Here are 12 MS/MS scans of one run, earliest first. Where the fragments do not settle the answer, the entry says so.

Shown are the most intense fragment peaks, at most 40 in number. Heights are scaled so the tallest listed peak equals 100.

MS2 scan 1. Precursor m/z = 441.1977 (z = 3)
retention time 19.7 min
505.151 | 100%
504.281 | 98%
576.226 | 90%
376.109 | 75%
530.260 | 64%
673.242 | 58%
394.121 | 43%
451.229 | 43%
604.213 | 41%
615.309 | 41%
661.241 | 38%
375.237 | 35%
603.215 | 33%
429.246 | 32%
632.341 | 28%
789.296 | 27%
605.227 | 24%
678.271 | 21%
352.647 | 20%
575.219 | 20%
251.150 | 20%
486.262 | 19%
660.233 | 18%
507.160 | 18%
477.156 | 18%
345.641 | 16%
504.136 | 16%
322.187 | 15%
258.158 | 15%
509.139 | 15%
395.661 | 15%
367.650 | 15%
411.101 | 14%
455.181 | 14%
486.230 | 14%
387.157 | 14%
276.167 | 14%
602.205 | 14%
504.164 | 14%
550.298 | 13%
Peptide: HIAEVSQEVTR plus an iron(III) ion in place of three protons (+52.911 Da), site not determined
Posterior probability: 90%
Lower-ranked matches: nothing close
Assignments:
504.281 → y4
615.309 → y5-NH3
375.237 → y3
603.215 → b5
632.341 → y5
575.219 → a5
251.150 → b2
486.262 → y4-H2O
504.136 → b4
322.187 → b3
258.158 → y2-H2O
276.167 → y2

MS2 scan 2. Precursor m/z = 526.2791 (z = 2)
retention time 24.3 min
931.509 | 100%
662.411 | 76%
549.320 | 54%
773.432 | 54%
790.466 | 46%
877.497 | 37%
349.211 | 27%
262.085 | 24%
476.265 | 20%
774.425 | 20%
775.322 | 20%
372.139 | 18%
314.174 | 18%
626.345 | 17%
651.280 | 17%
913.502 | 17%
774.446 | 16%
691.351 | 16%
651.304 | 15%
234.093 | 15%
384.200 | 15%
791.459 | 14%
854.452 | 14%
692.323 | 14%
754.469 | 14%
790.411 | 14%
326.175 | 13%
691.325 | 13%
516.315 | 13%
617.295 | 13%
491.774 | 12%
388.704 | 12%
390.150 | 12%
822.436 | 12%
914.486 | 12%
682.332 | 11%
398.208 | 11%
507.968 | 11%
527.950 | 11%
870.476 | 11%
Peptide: C[Propionamide]SQLSLTTK
Posterior probability: 99%
Lower-ranked matches: nothing close
Assignments:
662.411 → y6
549.320 → y5
773.432 → y7-NH3
790.466 → y7
877.497 → y8
349.211 → y3
262.085 → b2
372.139 → b3-H2O
234.093 → a2
390.150 → b3

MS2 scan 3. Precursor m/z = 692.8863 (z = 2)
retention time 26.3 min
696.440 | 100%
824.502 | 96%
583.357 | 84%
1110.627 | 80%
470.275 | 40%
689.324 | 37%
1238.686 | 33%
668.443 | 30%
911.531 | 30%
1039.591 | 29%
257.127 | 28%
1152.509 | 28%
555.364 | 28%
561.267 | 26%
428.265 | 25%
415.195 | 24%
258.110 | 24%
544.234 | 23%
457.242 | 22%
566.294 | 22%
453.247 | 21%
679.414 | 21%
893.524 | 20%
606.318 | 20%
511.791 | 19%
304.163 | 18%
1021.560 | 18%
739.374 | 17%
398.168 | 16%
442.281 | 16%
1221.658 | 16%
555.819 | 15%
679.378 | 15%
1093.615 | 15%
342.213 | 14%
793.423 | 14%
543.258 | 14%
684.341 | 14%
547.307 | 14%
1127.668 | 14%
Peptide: KAAAQLLQSQAQQ
Posterior probability: 99%
Lower-ranked matches: nothing close
Assignments:
696.440 → b7
824.502 → b8
583.357 → b6
1110.627 → b11
470.275 → b5
689.324 → y6
1238.686 → b12
668.443 → a7
911.531 → b9
1039.591 → b10
257.127 → y2-H2O
555.364 → a6
561.267 → y5
415.195 → int. QSQA
258.110 → y2-NH3
544.234 → y5-NH3
457.242 → int. LQSQ
453.247 → b5-NH3
679.414 → b7-NH3
893.524 → b9-H2O
511.791 → b10-NH3++
442.281 → a5
1221.658 → b12-NH3
555.819 → b11++
1093.615 → b11-NH3
342.213 → b4
543.258 → y5-H2O
547.307 → b11-NH3++

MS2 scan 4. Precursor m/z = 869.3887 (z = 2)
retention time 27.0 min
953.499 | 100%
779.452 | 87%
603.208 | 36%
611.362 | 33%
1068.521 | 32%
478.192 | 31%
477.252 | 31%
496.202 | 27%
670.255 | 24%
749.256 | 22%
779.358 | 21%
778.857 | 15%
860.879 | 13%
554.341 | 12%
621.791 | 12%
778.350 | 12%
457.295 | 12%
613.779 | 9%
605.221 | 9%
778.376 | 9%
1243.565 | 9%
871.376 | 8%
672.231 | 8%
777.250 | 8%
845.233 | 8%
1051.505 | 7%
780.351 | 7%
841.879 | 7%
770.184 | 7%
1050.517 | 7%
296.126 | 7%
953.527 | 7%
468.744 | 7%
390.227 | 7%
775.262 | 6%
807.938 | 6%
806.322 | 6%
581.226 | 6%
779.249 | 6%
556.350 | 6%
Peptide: EAPSEC[Propionamide]N[Ammonia-loss]C[Propionamide]PAGPPGKR
Posterior probability: 40%
Lower-ranked matches: nothing close
Assignments:
953.499 → y9
779.452 → y8
611.362 → y6
477.252 → y9++
496.202 → b5-H2O
670.255 → b6-H2O
860.879 → parent-NH3++
554.341 → y5
1050.517 → y10
468.744 → y9-NH3++
390.227 → y8++

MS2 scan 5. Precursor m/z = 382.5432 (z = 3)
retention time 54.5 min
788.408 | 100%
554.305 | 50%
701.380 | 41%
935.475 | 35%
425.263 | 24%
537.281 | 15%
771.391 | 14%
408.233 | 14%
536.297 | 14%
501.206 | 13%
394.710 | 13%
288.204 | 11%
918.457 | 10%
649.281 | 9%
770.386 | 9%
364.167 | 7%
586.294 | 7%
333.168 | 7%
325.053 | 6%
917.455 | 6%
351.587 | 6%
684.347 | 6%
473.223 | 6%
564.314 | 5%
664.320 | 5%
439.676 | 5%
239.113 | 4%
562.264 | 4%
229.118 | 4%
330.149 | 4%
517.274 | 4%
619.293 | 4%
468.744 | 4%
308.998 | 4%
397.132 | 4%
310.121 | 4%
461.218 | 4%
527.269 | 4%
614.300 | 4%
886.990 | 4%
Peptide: LPFSFEHIR
Posterior probability: 99%
Lower-ranked matches: nothing close
Assignments:
788.408 → y6
554.305 → y4
701.380 → y5
935.475 → y7
425.263 → y3
537.281 → y4-NH3
408.233 → y3-NH3
536.297 → y4-H2O
394.710 → y6++
288.204 → y2
918.457 → y7-NH3
684.347 → y5-NH3

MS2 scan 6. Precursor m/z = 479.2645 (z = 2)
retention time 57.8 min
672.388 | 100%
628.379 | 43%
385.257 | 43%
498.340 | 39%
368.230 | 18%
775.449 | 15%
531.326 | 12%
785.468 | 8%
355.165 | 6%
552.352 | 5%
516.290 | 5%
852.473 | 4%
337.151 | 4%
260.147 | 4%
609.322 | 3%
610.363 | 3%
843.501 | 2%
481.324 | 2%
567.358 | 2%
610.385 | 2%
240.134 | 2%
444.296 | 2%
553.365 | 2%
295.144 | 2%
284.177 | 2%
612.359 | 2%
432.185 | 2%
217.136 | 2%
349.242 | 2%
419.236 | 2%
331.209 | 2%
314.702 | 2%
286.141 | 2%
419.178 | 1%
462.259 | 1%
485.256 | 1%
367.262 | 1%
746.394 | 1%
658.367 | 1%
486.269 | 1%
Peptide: DGLC[Propionamide]IPLR
Posterior probability: 98%
Lower-ranked matches: nothing close
Assignments:
672.388 → y5
385.257 → y3
498.340 → y4
368.230 → y3-NH3
785.468 → y6
286.141 → b3

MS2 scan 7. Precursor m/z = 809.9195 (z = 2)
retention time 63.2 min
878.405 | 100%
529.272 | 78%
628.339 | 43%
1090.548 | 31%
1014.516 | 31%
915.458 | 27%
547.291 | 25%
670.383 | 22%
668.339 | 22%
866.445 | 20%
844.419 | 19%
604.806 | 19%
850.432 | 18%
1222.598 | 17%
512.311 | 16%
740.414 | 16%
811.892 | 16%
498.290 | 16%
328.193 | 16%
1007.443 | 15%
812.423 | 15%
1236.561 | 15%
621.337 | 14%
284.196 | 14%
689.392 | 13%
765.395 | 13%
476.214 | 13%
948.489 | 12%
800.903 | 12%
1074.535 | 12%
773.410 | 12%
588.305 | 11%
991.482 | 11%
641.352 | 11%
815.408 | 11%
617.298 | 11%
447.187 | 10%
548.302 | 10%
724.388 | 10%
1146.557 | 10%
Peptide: LQLC[Propionamide]VFQQDVQQV
Posterior probability: 75%
Lower-ranked matches: AVLVDLEPGTM[Oxidation]DSVR as its M+1 isotope (5%)
The fragments do not clearly separate these candidates.
Assignments (first sequence):
529.272 → b4
628.339 → b5
1090.548 → y9
1014.516 → b8-NH3
844.419 → y7
800.903 → parent-H2O++
588.305 → y5
991.482 → y8
1146.557 → b9

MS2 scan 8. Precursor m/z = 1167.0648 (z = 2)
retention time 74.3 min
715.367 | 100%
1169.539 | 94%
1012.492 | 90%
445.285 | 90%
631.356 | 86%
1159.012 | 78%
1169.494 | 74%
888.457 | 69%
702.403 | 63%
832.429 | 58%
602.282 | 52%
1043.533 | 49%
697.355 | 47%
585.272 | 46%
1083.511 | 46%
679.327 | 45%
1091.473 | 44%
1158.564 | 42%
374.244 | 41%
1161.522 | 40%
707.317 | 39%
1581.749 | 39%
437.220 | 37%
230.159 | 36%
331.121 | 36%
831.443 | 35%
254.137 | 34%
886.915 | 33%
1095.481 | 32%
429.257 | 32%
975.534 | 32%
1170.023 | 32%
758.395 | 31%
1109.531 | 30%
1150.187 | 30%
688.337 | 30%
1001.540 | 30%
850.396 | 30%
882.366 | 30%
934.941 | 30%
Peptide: LSQN[Deamidated]SLASQEEGSLGEAWAQVK
Posterior probability: 70%
Lower-ranked matches: LSQ[Deamidated]NSLASQEEGSLGEAWAQVK (15%)
The peaks do not settle the modification site.
Assignments (first sequence):
715.367 → b7
445.285 → y4
631.356 → y5
888.457 → y8
702.403 → y6
697.355 → b7-H2O
1158.564 → parent-NH3++
374.244 → y3
831.443 → y7
1001.540 → y9

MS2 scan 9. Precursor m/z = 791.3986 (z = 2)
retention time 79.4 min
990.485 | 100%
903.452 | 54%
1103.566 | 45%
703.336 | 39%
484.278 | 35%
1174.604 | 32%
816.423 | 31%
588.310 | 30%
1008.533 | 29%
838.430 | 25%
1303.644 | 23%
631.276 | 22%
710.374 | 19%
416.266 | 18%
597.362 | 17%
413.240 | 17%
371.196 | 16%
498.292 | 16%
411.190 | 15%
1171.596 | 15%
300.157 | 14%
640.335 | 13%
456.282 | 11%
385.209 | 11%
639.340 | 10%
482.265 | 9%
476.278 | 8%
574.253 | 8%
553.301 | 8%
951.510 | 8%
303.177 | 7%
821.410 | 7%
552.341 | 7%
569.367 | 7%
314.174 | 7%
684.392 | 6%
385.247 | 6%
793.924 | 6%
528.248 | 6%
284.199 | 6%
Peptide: ELGE[Dehydrated]YGLQAYTEVK
Posterior probability: 75%
Lower-ranked matches: E[Dehydrated]LGEYGLQAYTEVK (10%)
The peaks do not settle the modification site.
Assignments (first sequence):
1008.533 → y9
838.430 → y7
631.276 → b6
710.374 → y6
411.190 → b4
1171.596 → y10
300.157 → b3
639.340 → y5
476.278 → y4
574.253 → b5
951.510 → y8
821.410 → y7-NH3

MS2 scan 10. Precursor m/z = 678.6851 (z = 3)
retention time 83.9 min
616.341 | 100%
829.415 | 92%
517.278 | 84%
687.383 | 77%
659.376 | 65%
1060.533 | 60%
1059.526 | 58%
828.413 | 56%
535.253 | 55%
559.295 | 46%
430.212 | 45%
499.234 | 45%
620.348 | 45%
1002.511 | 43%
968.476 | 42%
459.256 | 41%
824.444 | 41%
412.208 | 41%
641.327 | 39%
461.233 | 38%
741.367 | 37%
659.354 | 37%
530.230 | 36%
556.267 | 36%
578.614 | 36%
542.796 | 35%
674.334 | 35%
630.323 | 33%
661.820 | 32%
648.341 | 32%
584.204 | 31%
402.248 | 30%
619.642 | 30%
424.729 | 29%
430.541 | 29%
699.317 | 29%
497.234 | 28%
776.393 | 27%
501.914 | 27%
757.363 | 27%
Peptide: INMAHLC[Propionamide]VIGSHAVN[Deamidated]GVAR
Posterior probability: 40%
Lower-ranked matches: nothing close
Assignments:
616.341 → y6
517.278 → y5
687.383 → y7
559.295 → y16+++
430.212 → b4
968.476 → y10
824.444 → y8
412.208 → b4-H2O
674.334 → b12++
402.248 → y4

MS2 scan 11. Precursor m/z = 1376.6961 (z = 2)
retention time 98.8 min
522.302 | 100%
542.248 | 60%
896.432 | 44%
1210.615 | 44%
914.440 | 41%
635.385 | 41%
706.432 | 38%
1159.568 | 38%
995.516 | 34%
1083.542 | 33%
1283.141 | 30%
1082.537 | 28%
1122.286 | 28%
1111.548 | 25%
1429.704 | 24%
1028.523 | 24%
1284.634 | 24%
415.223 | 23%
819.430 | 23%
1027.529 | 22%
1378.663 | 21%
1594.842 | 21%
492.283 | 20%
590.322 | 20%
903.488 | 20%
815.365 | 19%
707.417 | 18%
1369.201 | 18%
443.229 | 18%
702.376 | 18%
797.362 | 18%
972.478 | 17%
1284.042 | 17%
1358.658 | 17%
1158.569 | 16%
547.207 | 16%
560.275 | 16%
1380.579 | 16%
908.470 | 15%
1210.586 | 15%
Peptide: VSPETVDSVIMGN[Deamidated]VLQSSSDAIYLAR
Posterior probability: 55%
Lower-ranked matches: VSPETVDSVIMGNVLQSSSDAIYLAR as its M+1 isotope (30%)
Deamidation and a 13C precursor both add about 1 Da.
Assignments (first sequence):
522.302 → y4
542.248 → int. PETVD
896.432 → b9-H2O
1210.615 → y11
914.440 → b9
635.385 → y5
706.432 → y6
995.516 → y9
1083.542 → y10 iso1
1082.537 → y10
1111.548 → y21-NH3++
1429.704 → b14
1028.523 → b10 iso1
1027.529 → b10
815.365 → b8
797.362 → b8-H2O
1158.569 → b11
908.470 → y8

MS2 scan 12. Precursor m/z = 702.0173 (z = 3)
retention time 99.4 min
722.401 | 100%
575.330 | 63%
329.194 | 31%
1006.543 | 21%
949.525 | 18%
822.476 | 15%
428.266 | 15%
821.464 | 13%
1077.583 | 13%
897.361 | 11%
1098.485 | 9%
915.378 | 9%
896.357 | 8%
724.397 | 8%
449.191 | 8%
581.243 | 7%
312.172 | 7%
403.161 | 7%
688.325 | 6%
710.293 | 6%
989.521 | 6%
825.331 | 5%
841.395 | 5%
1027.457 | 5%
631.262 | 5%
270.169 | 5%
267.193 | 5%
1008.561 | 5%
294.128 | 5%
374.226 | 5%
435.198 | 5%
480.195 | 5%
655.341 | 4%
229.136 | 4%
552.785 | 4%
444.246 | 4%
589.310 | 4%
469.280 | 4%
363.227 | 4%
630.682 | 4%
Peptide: DAFC[Propionamide]FTSALAGQVFFVPGR
Posterior probability: 90%
Lower-ranked matches: nothing close
Assignments:
722.401 → y6
575.330 → y5
329.194 → y3
1006.543 → y9
949.525 → y8
428.266 → y4
821.464 → y7
1077.583 → y10
1098.485 → b10
896.357 → b8-H2O
312.172 → y3-NH3
989.521 → y9-NH3
825.331 → b7-H2O
1027.457 → b9

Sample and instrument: Species: Homo sapiens. Sample details: material: cerebral cortex; clinical group: Alzheimer disease; extract: sarkosyl-insoluble fraction. Protein cleavage by trypsin. Recorded on timsTOF Pro.